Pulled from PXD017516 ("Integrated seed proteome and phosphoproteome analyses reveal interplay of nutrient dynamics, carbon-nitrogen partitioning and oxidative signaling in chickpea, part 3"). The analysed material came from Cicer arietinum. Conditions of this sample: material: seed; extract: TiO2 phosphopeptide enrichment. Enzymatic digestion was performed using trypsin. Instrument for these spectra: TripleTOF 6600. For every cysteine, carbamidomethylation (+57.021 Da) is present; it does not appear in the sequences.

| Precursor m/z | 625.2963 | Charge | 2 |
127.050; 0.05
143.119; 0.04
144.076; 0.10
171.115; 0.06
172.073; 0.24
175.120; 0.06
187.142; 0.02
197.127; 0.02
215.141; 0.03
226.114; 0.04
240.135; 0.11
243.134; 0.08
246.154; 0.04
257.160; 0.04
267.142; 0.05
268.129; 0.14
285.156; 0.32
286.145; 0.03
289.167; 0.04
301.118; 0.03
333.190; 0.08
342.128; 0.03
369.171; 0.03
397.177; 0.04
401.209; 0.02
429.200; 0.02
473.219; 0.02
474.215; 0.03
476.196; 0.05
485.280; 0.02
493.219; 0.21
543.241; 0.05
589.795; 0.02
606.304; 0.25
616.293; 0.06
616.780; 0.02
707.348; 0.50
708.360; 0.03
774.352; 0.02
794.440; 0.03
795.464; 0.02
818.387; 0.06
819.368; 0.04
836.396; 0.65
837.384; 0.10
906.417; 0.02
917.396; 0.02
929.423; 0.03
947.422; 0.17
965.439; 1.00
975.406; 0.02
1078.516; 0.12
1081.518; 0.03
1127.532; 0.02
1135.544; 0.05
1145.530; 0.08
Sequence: NGLEETICSAR (99%)
Modifications: only the fixed ones
Chemical formula: C49H84N16O20S
Mass error: +1.0 ppm
Share of listed intensity explained: 84%
Bond coverage: 10 of 10
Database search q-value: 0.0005
From protein: Legumin J-like (LOC101501269, A0A1S2XVG1)
Protein positions: 352-362
Labelled peaks:
965.44: y8
836.40: y7
707.35: y6
285.16: b3
606.30: y5
172.07: b2
493.22: y4
947.42: y8-H2O
268.13: b3-NH3
1078.52: y9
144.08: a2
243.13: int(LE)
333.19: y3
171.12: int(GL)
175.12: y1
616.29: prec-H2O^2
818.39: y7-H2O
1135.54: y10
267.14: b3-H2O
476.20: y4-NH3
543.24: b5
143.12: int(GL-CO)
246.15: y2
257.16: a3
397.18: b4-NH3
819.37: y7-NH3
215.14: int(TI)
474.22: y8-H2O^2
197.13: int(TI-H2O)
429.20: int(GLEE)
616.78: prec-NH3^2
917.40: b8